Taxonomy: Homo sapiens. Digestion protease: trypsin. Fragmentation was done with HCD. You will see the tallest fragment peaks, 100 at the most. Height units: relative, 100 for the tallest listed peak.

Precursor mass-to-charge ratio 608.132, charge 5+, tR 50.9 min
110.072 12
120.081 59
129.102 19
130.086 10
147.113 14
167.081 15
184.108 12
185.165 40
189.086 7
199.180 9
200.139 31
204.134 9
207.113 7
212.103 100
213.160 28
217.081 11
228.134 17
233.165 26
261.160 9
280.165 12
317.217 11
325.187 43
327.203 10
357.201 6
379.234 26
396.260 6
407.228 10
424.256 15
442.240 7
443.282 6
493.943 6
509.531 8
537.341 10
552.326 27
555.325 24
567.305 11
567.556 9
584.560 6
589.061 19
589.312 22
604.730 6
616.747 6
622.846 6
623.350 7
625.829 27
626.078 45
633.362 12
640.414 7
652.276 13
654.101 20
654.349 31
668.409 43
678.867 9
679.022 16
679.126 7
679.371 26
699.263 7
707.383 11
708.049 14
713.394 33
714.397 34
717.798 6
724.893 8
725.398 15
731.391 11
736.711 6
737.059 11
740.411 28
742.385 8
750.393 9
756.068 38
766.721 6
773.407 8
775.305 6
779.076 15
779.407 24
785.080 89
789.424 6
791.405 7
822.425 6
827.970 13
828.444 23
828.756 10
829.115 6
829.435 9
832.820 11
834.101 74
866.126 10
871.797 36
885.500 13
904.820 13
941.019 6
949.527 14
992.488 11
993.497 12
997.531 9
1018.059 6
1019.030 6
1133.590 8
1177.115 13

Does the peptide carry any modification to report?
No, none to report.

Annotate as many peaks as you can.
147.11 y1 +K
204.13 y2 +G
317.22 y3 +L
443.28 y8++
552.33 y15+++
885.50 y16++ +D
949.53 y17++ +Q
1018.06 y18++ +H
708.05 y19+++ +S
737.06 y20+++ +S
1133.59 y21++ +G
756.07 y21+++
1177.12 y22++ +S
785.08 y22+++
834.10 y23+++ +F
871.80 y24+++ +L
904.82 y25+++ +V
212.10 b2 +PN
325.19 b3 +I
424.26 b4 +V
537.34 b5 +L
1019.03 b19++
129.10 y1-H2O
130.09 y1-NH3
941.02 y17-NH3++
407.23 b4-NH3
184.11 a2
396.26 a4
604.73 precursor-NH3^5
185.17 int IV-CO
200.14 int NI-CO
213.16 int IV
228.13 int NI
233.17 int LF-CO
261.16 int LF
327.20 int NIV
442.24 int RVAD
110.07 H immonium
120.08 F immonium

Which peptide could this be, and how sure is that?
PNIVLFSGSSHQDLSQRVADRLGLELGK
Match confidence: high, 99%
Other candidates: nothing close